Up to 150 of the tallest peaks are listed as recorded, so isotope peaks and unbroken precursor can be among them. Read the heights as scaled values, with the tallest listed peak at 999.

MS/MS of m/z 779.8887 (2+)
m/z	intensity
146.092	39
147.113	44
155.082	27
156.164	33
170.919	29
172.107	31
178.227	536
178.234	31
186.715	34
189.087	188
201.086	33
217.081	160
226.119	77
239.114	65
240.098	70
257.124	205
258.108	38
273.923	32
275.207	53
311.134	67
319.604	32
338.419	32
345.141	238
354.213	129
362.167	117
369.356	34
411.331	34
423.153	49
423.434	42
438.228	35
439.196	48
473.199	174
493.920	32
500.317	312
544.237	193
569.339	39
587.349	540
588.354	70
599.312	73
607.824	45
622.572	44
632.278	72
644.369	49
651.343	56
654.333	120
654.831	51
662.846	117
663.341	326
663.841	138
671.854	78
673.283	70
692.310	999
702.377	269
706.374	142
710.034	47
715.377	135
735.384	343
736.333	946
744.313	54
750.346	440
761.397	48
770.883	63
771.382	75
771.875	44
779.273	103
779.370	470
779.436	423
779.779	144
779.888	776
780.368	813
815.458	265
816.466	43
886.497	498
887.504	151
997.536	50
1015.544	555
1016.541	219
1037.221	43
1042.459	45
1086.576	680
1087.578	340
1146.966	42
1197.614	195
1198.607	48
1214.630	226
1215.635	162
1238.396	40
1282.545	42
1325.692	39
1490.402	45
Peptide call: SEQQAEALDSPQKK 0.99
Mods: none | Molecular formula: C64H107N19O26 | Monoisotopic mass: 1557.7635 Da | Error: -0.4 ppm | Share of listed intensity explained: 53% | Cleavages seen: 11 of 13 | From protein: Leucine-rich repeat flightless-interacting protein 1 (Lrrfip1, Q3UZ39) | Location: 538-551 | Observed mass: 1557.763 Da
Annotated peaks:
- 147.11: y1
- 189.09: a2
- 201.09: internal AE
- 217.08: b2
- 226.12: internal PQ
- 240.10: internal EQ-H2O
- 257.12: internal QQ
- 258.11: internal EQ
- 275.21: y2
- 345.14: b3
- 354.21: internal PQK
- 473.20: b4
- 500.32: y4
- 544.24: b5
- 569.34: y5-H2O
- 587.35: y5
- 588.35: y5 13C
- 599.31: y11-NH3++
- 607.82: y11++
- 662.85: y12-H2O++
- 663.34: y12-NH3++
- 663.84: y12-NH3++ 13C
- 671.85: y12++
- 673.28: b6
- 702.38: y6
- 744.31: b7
- 770.88: parent-H2O++
- 771.38: parent-NH3++
- 779.89: parent++
- 815.46: y7
- 816.47: y7 13C
- 886.50: y8
- 887.50: y8 13C
- 997.54: y9-H2O
- 1015.54: y9
- 1016.54: y9 13C
- 1086.58: y10
- 1087.58: y10 13C
- 1197.61: y11-NH3
- 1198.61: y11-NH3 13C
- 1214.63: y11
- 1215.64: y11 13C

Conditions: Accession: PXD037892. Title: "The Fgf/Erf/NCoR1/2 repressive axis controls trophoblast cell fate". organism=Mus musculus. Digestion protease: trypsin. The experiment used HCD for fragmentation.